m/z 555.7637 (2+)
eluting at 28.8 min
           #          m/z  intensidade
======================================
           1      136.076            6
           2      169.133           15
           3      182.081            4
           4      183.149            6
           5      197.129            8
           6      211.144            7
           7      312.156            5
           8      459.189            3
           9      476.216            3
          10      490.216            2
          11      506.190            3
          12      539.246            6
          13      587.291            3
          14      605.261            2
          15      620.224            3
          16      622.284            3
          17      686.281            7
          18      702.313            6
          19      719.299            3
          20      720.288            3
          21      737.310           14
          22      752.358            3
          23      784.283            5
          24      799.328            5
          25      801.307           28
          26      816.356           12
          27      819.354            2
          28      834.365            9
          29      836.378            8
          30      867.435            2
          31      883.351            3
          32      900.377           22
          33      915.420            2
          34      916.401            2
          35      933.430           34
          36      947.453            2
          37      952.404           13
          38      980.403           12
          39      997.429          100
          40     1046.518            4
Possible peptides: {"IPVDM[Oxidation]KDNY": "very high, 99%"}
Calculated monoisotopic mass: 1109.5063 Da
Mass error: +5.9 ppm
Intensity explained: 80%
Cleavages seen: 6 of 8
From protein: Ankyrin repeat and EF-hand domain-containing protein 1 (ANKEF1, Q9NU02)
Residues: 516-524
Stretches of unproven order: K6-N8
Annotated peaks: 136.076 = immonium Y | 169.133 = internal PV-CO | 182.081 = y1 | 183.149 = a2 | 197.129 = internal PV | 211.144 = b2 | 312.156 = internal PVD | 459.189 = internal PVDM[Oxidation] | 490.216 = y8-H2O^2 | 506.190 = internal DM[Oxidation]KD | 539.246 = y4 | 622.284 = y5-CH4SO | 686.281 = y5 | 702.313 = internal PVDM[Oxidation]KD | 737.310 = y6-CH4SO | 784.283 = y6-NH3 | 801.307 = y6 | 836.378 = y7-CH4SO | 883.351 = y7-NH3 | 900.377 = y7 | 933.430 = y8-CH4SO | 980.403 = y8-NH3 | 997.429 = y8

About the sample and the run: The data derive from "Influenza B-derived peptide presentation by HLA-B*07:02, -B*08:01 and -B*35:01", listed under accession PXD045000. Sample organism: Homo sapiens. Recorded for this sample: strain: C1R.B*35:01; material: B-lymphoblastoid cells; genotype: transfected with HLA-B*35:01; treatment: uninfected; extract: HLA class I peptides immunopurified with W6/32 antibody; fraction: pool 4. Protease: none. Data acquired on Q Exactive.